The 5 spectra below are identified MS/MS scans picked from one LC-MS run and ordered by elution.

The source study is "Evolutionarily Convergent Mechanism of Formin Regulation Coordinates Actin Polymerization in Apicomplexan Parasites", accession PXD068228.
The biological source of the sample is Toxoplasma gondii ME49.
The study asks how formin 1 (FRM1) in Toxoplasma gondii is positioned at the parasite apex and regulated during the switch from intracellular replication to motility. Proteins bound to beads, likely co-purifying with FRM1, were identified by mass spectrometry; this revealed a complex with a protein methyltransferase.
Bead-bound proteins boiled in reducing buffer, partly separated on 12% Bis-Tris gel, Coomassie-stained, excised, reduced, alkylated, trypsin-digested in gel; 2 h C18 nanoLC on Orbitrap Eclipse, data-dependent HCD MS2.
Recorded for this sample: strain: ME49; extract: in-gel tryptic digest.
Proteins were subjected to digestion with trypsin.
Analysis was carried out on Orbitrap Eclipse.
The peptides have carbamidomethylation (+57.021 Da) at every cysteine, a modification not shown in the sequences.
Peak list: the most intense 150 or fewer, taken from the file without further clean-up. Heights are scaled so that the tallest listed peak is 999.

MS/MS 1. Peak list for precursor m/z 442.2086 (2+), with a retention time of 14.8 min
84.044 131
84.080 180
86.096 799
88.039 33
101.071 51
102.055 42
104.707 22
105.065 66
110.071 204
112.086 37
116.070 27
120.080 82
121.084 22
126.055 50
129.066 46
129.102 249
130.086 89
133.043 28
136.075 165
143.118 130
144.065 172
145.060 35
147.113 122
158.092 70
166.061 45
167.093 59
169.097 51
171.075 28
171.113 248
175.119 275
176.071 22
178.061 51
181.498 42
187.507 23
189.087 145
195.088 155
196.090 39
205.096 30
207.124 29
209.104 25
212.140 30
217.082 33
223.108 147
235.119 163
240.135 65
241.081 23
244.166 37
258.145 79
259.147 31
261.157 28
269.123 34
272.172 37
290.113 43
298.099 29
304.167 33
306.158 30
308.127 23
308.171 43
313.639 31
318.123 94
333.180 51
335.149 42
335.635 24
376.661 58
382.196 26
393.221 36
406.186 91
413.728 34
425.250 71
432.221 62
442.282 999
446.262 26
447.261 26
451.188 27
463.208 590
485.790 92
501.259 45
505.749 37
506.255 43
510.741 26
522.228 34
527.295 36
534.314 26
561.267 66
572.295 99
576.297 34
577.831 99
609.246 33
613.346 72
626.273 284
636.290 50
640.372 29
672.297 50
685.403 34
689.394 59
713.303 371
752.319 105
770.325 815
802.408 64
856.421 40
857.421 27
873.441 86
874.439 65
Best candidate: LGSYGACR [very strong, 99%]
Mass error: +1.0 ppm | Precursor neutral mass: 882.403 Da
Identified fragments:
- 86.096: immonium L/I
- 101.071: int. GA-28
- 112.086: immonium R-17
- 129.066: int. GA
- 133.043: immonium C(cam)
- 136.075: immonium Y
- 143.118: a2
- 145.060: int. GS
- 158.092: y1-17
- 171.113: b2
- 175.119: y1
- 240.135: b3-18
- 258.145: b3
- 259.147: b3+i
- 313.639: y5^2
- 318.123: y2-17
- 335.149: y2
- 376.661: y7-18^2
- 406.186: y3
- 463.208: y4
- 609.246: y5-17
- 626.273: y5
- 713.303: y6
- 752.319: y7-18
- 770.325: y7

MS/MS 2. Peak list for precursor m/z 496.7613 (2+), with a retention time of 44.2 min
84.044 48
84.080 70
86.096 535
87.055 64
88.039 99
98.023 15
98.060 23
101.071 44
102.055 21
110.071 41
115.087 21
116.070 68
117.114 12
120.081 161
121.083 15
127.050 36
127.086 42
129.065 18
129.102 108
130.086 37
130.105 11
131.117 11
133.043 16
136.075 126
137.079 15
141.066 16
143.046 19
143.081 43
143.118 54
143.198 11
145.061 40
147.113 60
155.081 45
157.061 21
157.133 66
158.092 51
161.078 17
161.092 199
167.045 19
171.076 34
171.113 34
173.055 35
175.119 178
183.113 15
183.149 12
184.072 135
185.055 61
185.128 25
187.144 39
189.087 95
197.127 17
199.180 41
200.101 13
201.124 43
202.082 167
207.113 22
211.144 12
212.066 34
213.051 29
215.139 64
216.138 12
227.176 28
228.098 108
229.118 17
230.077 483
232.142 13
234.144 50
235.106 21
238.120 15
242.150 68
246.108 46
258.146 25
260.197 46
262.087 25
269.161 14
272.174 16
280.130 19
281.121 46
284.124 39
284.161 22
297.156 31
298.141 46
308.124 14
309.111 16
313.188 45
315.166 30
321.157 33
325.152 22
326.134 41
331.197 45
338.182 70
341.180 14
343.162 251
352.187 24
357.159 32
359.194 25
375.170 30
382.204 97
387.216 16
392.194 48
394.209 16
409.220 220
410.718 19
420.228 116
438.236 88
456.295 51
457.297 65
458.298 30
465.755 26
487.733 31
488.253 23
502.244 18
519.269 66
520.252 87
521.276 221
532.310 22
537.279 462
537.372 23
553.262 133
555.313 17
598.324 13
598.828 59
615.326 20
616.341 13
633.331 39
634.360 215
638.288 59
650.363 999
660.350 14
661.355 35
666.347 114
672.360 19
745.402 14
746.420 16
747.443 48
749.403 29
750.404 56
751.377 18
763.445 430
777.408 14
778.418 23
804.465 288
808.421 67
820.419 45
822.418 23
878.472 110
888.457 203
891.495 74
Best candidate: NDILQAYR [very strong, 99%]
Mass error: -0.7 ppm | Precursor neutral mass: 991.508 Da
Identified fragments:
- 84.044: immonium Q-17
- 86.096: immonium L/I
- 87.055: a1
- 88.039: immonium D
- 101.071: immonium Q
- 136.075: immonium Y
- 137.079: immonium Y+i
- 158.092: y1-17
- 175.119: y1
- 199.180: int. IL-28
- 200.101: int. QA
- 201.124: int. DI-28
- 202.082: a2
- 207.113: int. AY-28
- 212.066: b2-18
- 213.051: b2-17
- 227.176: int. IL
- 229.118: int. DI
- 230.077: b2
- 235.106: int. AY
- 242.150: int. LQ
- 313.188: int. LQA
- 315.166: a3
- 321.157: y2-17
- 325.152: b3-18
- 326.134: b3-17
- 338.182: y2
- 343.162: b3
- 392.194: y3-17
- 409.220: y3
- 438.236: b4-18
- 488.253: precursor-17^2
- 519.269: y4-18
- 520.252: y4-17
- 537.279: y4
- 633.331: y5-17
- 650.363: y5
- 746.420: y6-17
- 763.445: y6
- 878.472: y7

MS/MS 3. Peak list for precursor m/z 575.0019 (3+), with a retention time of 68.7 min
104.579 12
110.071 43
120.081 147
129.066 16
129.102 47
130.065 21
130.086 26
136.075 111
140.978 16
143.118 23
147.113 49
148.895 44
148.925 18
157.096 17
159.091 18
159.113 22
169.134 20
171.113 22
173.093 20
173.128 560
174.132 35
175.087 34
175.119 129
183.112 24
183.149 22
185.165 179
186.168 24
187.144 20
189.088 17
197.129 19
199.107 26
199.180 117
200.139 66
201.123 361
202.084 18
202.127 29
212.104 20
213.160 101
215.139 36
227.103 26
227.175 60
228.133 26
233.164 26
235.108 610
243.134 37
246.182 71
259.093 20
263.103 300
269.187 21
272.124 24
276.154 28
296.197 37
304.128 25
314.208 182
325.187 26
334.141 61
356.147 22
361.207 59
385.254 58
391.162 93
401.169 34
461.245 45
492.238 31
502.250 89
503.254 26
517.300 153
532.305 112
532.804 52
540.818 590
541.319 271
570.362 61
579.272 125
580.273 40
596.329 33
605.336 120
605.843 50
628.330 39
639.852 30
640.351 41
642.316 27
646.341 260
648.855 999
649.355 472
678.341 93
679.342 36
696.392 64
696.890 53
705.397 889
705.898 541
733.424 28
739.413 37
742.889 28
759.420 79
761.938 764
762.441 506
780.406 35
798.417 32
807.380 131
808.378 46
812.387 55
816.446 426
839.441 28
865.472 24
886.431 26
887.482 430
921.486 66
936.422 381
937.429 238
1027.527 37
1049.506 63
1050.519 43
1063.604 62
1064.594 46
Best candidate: SLLLSEPNLTNRPLR [very strong, 99%]
Mass error: +2.9 ppm | Precursor neutral mass: 1721.984 Da
Identified fragments:
- 173.128: a2
- 174.132: a2+i
- 175.119: y1
- 183.112: b2-18
- 187.144: int. LT-28
- 197.129: int. LT-18
- 199.107: int. EP-28
- 199.180: int. LL-28
- 200.139: int. NL-28
- 201.123: b2
- 202.127: b2+i
- 212.104: int. PN
- 215.139: int. LT
- 227.103: int. EP
- 227.175: int. LL
- 228.133: int. NL
- 296.197: b3-18
- 314.208: b3
- 325.187: int. PNL
- 385.254: y3
- 532.305: y9-17^2
- 532.804: y9-17^2+i
- 540.818: y9^2
- 541.319: y9^2+i
- 596.329: y10-18^2
- 605.336: y10^2
- 605.843: y10^2+i
- 639.852: y11-18^2
- 640.351: y11-18^2+i
- 648.855: y11^2
- 649.355: y11^2+i
- 696.392: y12-18^2
- 696.890: y12-18^2+i
- 705.397: y12^2
- 705.898: y12^2+i
- 761.938: y13^2
- 762.441: y13^2+i
- 1063.604: y9-17

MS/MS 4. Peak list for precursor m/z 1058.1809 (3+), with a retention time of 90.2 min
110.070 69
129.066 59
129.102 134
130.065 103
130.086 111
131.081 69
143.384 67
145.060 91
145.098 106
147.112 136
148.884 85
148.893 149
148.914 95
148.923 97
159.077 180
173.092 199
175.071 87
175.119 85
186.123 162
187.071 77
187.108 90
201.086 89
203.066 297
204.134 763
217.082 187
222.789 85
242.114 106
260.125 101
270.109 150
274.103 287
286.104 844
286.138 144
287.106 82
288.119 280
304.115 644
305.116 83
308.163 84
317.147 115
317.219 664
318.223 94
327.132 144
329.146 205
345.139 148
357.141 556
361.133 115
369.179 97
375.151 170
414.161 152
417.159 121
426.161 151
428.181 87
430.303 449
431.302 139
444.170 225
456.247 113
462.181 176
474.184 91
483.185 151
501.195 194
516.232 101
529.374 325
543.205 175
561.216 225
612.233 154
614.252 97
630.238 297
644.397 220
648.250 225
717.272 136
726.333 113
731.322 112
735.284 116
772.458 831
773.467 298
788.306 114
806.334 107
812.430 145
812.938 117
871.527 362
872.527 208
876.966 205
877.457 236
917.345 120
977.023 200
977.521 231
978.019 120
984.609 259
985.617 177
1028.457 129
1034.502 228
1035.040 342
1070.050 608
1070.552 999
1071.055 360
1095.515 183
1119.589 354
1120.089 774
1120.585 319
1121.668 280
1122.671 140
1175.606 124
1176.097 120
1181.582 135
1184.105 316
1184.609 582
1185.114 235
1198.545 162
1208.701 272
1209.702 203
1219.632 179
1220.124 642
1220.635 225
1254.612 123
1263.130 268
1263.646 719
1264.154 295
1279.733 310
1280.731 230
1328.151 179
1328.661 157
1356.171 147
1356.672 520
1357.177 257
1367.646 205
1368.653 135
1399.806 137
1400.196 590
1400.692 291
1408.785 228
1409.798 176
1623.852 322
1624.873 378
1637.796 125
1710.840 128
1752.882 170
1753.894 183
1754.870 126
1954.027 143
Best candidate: SDTASGESAEVADSLESQEASHLVGADVLIGK [very strong, 99%]
Mass error: +4.8 ppm | Precursor neutral mass: 3171.521 Da
Identified fragments:
- 110.070: immonium H
- 129.066: int. GA
- 129.102: y1-18
- 130.086: y1-17
- 131.081: int. AS-28
- 145.060: int. SG
- 145.098: int. TA-28
- 147.112: y1
- 159.077: int. AS
- 173.092: int. TA
- 175.071: a2
- 186.123: y2-18
- 187.071: int. GE
- 187.108: y2-17
- 201.086: int. AE
- 203.066: b2
- 204.134: y2
- 217.082: int. DT
- 242.114: int. TAS-18
- 260.125: int. TAS
- 270.109: int. DTA-18
- 274.103: int. SGE
- 286.104: b3-18
- 286.138: int. VAD
- 287.106: b3-18+i
- 288.119: int. DTA
- 304.115: b3
- 305.116: b3+i
- 317.147: int. TASG
- 317.219: y3
- 318.223: y3+i
- 327.132: int. ESQ-18
- 329.146: int. QEA
- 345.139: int. ESQ
- 357.141: b4-18
- 361.133: int. SGES
- 375.151: b4
- 417.159: int. ESAE
- 430.303: y4
- 431.302: y4+i
- 444.170: b5-18
- 462.181: b5
- 474.184: int. ESQE
- 501.195: b6-18
- 529.374: y5
- 630.238: b7-18
- 644.397: y6
- 648.250: b7
- 717.272: b8-18
- 735.284: b8
- 772.458: y8
- 773.467: y8+i
- 788.306: b9-18
- 812.430: y16^2
- 812.938: y16^2+i
- 871.527: y9
- 872.527: y9+i
- 876.966: y17^2
- 917.345: b10-18
- 977.023: y19^2
- 977.521: y19^2+i
- 978.019: y19^2+2i
- 984.609: y10
- 985.617: y10+i
- 1070.050: y21^2
- 1070.552: y21^2+i
- 1071.055: y21^2+2i
- 1119.589: y22^2
- 1120.089: y22^2+i
- 1120.585: y22^2+2i
- 1121.668: y11
- 1122.671: y11+i
- 1175.606: y23-17^2
- 1184.105: y23^2
- 1184.609: y23^2+i
- 1185.114: y23^2+2i
- 1208.701: y12
- 1209.702: y12+i
- 1219.632: y24^2
- 1254.612: y25-17^2
- 1263.130: y25^2
- 1279.733: y13
- 1280.731: y13+i
- 1356.171: y27^2
- 1408.785: y14
- 1409.798: y14+i
- 1623.852: y16
- 1752.882: y17
- 1753.894: y17+i

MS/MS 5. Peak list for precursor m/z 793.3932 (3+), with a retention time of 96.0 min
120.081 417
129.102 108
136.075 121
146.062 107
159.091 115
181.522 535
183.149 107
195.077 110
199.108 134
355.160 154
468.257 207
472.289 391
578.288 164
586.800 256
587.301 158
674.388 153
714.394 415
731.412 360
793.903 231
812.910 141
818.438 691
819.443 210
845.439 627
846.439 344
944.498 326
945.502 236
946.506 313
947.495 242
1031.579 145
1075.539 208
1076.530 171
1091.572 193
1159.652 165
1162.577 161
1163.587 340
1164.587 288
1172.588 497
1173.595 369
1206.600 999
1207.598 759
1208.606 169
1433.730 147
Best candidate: RVPDVFMVFDPEQSGTTPLSR [strong, 90%]
Mass error: -6.7 ppm | Precursor neutral mass: 2377.158 Da
Identified fragments:
- 120.081: b2-17^2
- 199.108: int. TP
- 355.160: int. PEQ
- 468.257: b4
- 472.289: y4
- 578.288: y11-17^2
- 586.800: y11^2
- 587.301: y11^2+i
- 674.388: y6
- 714.394: b6
- 731.412: y7
- 818.438: y8
- 819.443: y8+i
- 845.439: b7
- 846.439: b7+i
- 944.498: b8
- 945.502: b8+i
- 946.506: y9
- 1075.539: y10
- 1091.572: b9
- 1172.588: y11
- 1173.595: y11+i
- 1206.600: b10
- 1207.598: b10+i
- 1208.606: b10+2i